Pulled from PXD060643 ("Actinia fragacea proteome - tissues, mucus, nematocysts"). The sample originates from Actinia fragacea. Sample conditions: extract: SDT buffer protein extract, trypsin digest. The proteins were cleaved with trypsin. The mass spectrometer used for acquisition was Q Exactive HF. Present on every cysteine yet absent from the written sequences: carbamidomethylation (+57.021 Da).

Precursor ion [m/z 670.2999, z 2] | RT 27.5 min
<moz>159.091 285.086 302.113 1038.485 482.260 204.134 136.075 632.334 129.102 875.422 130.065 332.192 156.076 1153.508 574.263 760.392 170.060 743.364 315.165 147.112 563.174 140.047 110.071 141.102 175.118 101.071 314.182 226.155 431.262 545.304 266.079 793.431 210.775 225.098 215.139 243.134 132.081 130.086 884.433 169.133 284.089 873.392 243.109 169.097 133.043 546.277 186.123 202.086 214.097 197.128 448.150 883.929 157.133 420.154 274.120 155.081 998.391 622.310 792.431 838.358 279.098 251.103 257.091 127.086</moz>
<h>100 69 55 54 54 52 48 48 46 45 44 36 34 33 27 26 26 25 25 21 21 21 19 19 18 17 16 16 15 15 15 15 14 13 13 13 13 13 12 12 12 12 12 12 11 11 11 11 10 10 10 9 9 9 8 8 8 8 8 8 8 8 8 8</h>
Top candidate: WDYDQSNVQGK
Conf.: 99%
Close rivals: n/a
Mods: none | Precursor mass error: +0.9 ppm | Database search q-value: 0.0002 | Protein match: Uncharacterized protein LOC116297793 (LOC116297793, A0A6P8IB26) | Residues: 296-306 | Measured neutral mass: 1338.585 Da | Order not fixed by the main ion series: none
Peak assignments:
immonium W 159.09
b2 302.11
y9 1038.49
y2 204.13
immonium Y 136.08
y6 632.33
y1-H2O 129.10
y8 875.42
y3 332.19
y10 1153.51
y7 760.39
y7-NH3 743.36
y3-NH3 315.17
y1 147.11
immonium Q 101.07
y3-H2O 314.18
y4 431.26
y5 545.30
y1-NH3 130.09
y2-H2O 186.12
a2 274.12
internal-DY 279.10
internal-DY-CO 251.10